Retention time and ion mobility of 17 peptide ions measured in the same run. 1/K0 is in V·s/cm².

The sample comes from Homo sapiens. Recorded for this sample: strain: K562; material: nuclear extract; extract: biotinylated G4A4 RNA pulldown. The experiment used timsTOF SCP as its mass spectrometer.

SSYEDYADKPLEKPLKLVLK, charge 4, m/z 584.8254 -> 1/K0 0.840, RT 26.7 min
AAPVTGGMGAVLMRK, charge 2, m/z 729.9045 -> 1/K0 1.061, RT 22.1 min
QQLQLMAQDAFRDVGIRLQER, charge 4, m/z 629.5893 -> 1/K0 0.856, RT 37.0 min
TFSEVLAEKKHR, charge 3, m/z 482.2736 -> 1/K0 0.806, RT 12.4 min
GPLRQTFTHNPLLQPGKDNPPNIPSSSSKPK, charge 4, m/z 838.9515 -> 1/K0 1.030, RT 20.3 min
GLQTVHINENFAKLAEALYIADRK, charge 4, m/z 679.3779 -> 1/K0 0.939, RT 36.9 min
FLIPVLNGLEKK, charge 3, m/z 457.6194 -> 1/K0 0.787, RT 35.3 min
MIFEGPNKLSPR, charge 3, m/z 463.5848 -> 1/K0 0.739, RT 21.1 min
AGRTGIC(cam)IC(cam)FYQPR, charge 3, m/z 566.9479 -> 1/K0 0.840, RT 25.7 min
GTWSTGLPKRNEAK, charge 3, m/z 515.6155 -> 1/K0 0.788, RT 13.5 min
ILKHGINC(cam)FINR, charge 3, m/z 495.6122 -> 1/K0 0.790, RT 17.8 min
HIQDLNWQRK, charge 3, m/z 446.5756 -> 1/K0 0.743, RT 15.0 min
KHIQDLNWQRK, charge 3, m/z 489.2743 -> 1/K0 0.767, RT 12.2 min
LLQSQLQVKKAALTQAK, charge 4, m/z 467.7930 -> 1/K0 0.812, RT 16.6 min
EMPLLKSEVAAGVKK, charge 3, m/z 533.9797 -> 1/K0 0.816, RT 19.0 min
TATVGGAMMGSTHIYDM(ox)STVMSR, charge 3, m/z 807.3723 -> 1/K0 1.021, RT 25.5 min
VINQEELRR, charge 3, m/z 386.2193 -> 1/K0 0.693, RT 12.1 min